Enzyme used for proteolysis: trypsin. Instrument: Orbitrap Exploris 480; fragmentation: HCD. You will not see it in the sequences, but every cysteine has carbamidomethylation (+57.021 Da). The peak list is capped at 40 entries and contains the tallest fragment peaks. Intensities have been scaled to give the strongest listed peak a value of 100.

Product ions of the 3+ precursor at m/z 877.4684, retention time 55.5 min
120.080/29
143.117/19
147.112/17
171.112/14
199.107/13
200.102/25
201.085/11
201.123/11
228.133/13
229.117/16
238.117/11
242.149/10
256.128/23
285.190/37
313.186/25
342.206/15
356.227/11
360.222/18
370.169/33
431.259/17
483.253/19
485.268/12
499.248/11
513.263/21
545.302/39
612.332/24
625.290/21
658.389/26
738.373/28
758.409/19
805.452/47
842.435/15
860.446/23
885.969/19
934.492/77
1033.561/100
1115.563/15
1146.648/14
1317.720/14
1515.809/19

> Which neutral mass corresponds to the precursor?
2629.383 Da [(m/z − 1.00728) × 3].

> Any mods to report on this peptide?
Nope.

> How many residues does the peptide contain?
26 amino acid residues.

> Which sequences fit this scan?
AAGIAEVFTPGTPTGNIVEFINANVK (confident, 99%)

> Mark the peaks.
120.080: imm(F); 143.117: int GI-CO; 147.112: y1; 171.112: int GI; 199.107: int TP; 200.102: b3; 201.085: int AE; 201.123: int EV-CO; 228.133: int NI; 229.117: int EV; 238.117: int TPG-H2O; 242.149: int AGI; 256.128: int TPG; 285.190: a4; 313.186: b4; 360.222: y3; 370.169: int PTGN; 431.259: y4; 483.253: int PTGNI; 485.268: a6; 513.263: b6; 545.302: y5; 612.332: b7; 658.389: y6; 758.409: y14 2+; 805.452: y7; 842.435: b9-H2O; 860.446: b9; 885.969: y17 2+; 934.492: y8; 1033.561: y9; 1115.563: b12; 1146.648: y10; 1317.720: y12; 1515.809: y14

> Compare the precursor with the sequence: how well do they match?
The error is +3.1 ppm, given a calculated m/z of 877.4657.

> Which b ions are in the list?
b3, b4, b6, b7, b9 and b12.

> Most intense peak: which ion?
The signal at m/z 1033.561 is annotated y9: the last 9 residues (VEFINANVK), charge 1+.